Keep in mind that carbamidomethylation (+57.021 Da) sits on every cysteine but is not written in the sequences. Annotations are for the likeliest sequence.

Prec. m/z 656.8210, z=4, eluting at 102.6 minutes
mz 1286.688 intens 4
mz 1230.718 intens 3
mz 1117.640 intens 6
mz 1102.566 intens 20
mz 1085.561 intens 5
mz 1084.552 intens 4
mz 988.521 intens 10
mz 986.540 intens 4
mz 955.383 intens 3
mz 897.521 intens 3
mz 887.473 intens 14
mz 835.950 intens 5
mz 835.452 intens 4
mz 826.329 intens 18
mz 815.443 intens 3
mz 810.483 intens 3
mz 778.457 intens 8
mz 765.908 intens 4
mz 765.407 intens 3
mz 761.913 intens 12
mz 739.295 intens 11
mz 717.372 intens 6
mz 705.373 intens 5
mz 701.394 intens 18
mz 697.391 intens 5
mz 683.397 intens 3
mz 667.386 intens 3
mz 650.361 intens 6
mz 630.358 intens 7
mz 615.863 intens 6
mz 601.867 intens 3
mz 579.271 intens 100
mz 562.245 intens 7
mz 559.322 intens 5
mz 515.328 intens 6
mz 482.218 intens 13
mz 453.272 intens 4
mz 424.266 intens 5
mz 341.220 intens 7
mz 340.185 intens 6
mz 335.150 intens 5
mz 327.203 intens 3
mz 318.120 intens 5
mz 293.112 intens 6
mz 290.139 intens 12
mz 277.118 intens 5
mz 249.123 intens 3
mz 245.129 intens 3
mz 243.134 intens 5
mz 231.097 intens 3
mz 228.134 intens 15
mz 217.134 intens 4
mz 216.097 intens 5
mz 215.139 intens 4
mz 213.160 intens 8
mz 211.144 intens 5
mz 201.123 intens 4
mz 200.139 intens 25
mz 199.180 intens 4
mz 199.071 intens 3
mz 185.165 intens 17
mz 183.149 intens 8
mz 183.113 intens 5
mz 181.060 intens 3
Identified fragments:
  335.150 y2 +CR
  482.218 y3 +F
  579.271 y4 +P
  290.139 y4^2
  739.295 y5 +C
  826.329 y6 +S
  955.383 y7 +E
  424.266 b4
  650.361 b6 +PE
  778.457 b7 +K
  1117.640 b10 +PIE
  559.322 b10^2
  1230.718 b11 +I
  615.863 b11^2
  697.391 b12^2 +Y
  761.913 b13^2 +E
  835.452 b14^2 +F
  318.120 y2-NH3
  562.245 y4-NH3
  183.149 internal-PI-CO
  211.144 internal-PI
  215.139 internal-IE-CO
  217.134 internal-PF-CO
  243.134 internal-IE
  245.129 internal-PF
  249.123 internal-EF-CO
  277.118 internal-EF
  293.112 internal-YE
  340.185 internal-PIE
  453.272 internal-PIEI
  835.950 b14^2 iso1
ID: LGPRPEKPIEIYEFESCPFCR
Certainty: 99%
Next best: nothing close
Chemical formula: C118H178N30O34S2
Calculated mass: 2623.2563 Da
Mass error: -0.5 ppm
Explained intensity: 56%
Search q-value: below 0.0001
Stretches of unproven order: L1-R4, P5-E6, P8-E10, C20-R21

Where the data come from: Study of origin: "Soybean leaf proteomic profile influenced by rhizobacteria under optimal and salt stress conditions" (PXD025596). The biological source of the sample is Glycine max. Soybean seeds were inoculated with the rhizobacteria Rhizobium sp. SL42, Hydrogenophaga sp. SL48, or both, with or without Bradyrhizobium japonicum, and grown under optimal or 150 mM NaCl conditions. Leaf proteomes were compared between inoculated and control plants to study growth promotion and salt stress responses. Sample details: material: leaf; setting: growth chamber, vermiculite; time: 28 days after planting. Cleaved with trypsin. The measurements were made on Q Exactive HF.